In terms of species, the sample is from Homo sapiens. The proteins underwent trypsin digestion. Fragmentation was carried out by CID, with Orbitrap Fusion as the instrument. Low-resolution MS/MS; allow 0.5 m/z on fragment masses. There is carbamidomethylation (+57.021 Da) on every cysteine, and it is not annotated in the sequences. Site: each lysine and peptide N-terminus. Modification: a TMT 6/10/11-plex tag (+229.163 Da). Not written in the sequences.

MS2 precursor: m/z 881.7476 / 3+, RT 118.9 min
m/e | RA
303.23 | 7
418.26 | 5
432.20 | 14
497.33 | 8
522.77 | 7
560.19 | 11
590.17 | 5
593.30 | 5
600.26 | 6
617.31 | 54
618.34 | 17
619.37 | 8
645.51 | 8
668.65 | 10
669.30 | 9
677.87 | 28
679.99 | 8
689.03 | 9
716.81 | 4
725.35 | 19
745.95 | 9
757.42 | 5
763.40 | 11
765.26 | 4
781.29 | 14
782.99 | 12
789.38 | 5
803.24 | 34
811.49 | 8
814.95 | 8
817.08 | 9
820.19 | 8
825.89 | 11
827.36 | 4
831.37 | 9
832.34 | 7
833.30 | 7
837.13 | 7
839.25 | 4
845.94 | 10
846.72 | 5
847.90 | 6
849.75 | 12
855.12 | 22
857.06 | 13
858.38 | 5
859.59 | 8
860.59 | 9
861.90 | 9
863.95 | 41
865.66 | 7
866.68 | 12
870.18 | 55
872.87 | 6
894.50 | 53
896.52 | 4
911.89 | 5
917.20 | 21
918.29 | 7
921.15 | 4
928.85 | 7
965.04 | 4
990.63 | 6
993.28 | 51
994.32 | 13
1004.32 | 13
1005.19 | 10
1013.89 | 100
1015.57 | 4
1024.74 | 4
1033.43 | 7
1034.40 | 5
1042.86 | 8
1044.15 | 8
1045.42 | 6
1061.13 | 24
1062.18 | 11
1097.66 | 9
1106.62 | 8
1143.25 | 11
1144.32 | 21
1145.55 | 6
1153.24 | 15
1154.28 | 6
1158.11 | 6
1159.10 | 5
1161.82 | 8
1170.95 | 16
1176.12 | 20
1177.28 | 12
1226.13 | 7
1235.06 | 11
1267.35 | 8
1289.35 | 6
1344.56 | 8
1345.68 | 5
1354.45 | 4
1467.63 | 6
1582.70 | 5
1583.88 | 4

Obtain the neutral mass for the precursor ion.
Take the m/z, subtract 1.00728, multiply what remains by 3, and you get 2642.221 Da.

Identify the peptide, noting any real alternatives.
FSESTIVCNSLDGSNWGQEQR
Certainty: 0.99

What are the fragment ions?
{"y2": 303.23, "y3": 432.20, "y4": 560.19, "b3": 593.30, "y5": 617.31, "y5 iso1": 618.34, "y11²⁺": 645.51, "b10-H2O²⁺": 668.65, "b10²⁺": 677.87, "y12²⁺": 689.03, "b11-H2O²⁺": 725.35, "y13²⁺": 745.95, "b5-H2O": 763.40, "b5": 781.29, "b12-H2O²⁺": 782.99, "y6": 803.24, "b13-H2O²⁺": 811.49, "y14²⁺": 825.89, "b14²⁺": 863.95, "b6": 894.50, "y7": 917.20, "y7 iso1": 918.29, "b7": 993.28, "b7 iso1": 994.32, "y8": 1004.32, "y8 iso1": 1005.19, "b16²⁺": 1013.89, "b17²⁺": 1042.86, "y9": 1061.13, "y9 iso1": 1062.18, "b18-H2O²⁺": 1097.66, "b18²⁺": 1106.62, "b19²⁺": 1170.95, "b20²⁺": 1235.06, "b9": 1267.35, "y11": 1289.35, "b10": 1354.45, "b11": 1467.63, "b12": 1582.70, "b12 iso1": 1583.88}

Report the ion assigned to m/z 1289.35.
You are looking at y11 at m/z 1289.35, which corresponds to the last 11 residues (LDGSNWGQEQR), charge 1+.

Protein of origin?
Galectin-2 (LGALS2, P05162), residues 50 to 70.